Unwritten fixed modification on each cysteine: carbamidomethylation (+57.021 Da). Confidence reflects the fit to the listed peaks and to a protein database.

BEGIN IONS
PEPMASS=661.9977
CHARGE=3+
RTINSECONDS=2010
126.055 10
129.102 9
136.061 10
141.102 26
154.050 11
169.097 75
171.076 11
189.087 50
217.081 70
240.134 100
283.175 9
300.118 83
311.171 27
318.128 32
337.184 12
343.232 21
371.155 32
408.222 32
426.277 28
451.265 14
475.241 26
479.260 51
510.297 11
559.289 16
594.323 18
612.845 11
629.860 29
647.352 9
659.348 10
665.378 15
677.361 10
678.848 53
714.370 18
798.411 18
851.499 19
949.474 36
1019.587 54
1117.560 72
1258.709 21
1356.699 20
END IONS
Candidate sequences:
- SETAPAAPAAPAPAEKT(ph)PVK	90%
Mods: phosphorylation on T17
Mass error: -0.1 ppm
Intensity explained: 89%
Backbone bonds with an ion: 8 of 19
Taxon: Homo sapiens
Precursor neutral mass: 1982.971 Da
Residues whose order the peaks leave open: S1-E2, P5-A6, P8-A10, P11-A12, P13-T17, P18-K20
Peak annotations:
129.102	y1-H2O
141.102	int. AP-CO
169.097	int. AP
189.087	a2
217.081	b2
240.134	int. APA
300.118	b3-H2O
311.171	int. APAA
318.128	b3
337.184	int. PAAP
343.232	y3
371.155	b4-H2O
408.222	int. PAAPA
475.241	y8++
479.260	int. PAAPAA
510.297	y10-H3PO4++
559.289	y10++
594.323	int. PAPAEK
629.860	y13-H3PO4++
665.378	y14-H3PO4++
678.848	y13++
714.370	y14++
798.411	y16++
851.499	y8-H3PO4
949.474	y8
1019.587	y10-H3PO4
1117.560	y10
1258.709	y13-H3PO4
1356.699	y13

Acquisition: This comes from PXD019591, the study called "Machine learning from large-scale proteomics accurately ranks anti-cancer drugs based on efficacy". The material is from Homo sapiens. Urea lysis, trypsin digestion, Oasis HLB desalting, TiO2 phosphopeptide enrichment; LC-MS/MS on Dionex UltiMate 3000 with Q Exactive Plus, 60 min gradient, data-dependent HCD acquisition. Sample conditions: material: cancer cell line. Cleaved with trypsin. Run on Q Exactive Plus.